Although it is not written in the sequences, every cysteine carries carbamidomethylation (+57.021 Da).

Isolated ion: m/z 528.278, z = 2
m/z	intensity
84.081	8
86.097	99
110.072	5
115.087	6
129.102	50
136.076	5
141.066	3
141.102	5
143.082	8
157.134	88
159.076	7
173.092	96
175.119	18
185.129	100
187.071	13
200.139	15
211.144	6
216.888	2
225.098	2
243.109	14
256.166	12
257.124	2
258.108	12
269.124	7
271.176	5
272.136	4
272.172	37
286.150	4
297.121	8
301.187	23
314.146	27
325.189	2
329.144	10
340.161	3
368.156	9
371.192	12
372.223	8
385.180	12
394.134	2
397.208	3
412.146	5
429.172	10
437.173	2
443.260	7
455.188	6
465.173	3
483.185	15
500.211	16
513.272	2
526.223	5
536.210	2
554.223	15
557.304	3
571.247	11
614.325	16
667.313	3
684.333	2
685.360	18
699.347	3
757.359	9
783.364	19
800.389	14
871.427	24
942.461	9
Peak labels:
84.081	immonium K-NH3
86.097	immonium L/I
115.087	int. AA-CO
143.082	int. AA
157.134	a2
159.076	int. AD-CO
173.092	y2
185.129	b2
187.071	int. AD
200.139	int. AK
243.109	int. AGN
256.166	b3
257.124	int. NAA
258.108	int. AAD
271.176	int. AAK
301.187	y3
314.146	int. AGNA
329.144	int. AADA
371.192	b4
372.223	y4
443.260	y5
557.304	y6
614.325	y7
684.333	b8
685.360	y8
783.364	y9-NH3
800.389	y9
871.427	y10
942.461	y11
ID: LAADAGNAAKPG
P(correct): 99%
Modified residues: none | Elemental formula: C44H74N14O16 | Backbone bonds with an ion: 10 of 11 | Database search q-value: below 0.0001 | Protein: YbjN domain-containing protein (FRAAL0949, Q0RS50) | Location: 153-164 | Measured neutral mass: 1054.541 Da

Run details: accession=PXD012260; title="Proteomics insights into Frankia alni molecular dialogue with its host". Species of origin: Frankia alni ACN14a. Protein digestion was performed with trypsin. These spectra were measured on Q Exactive.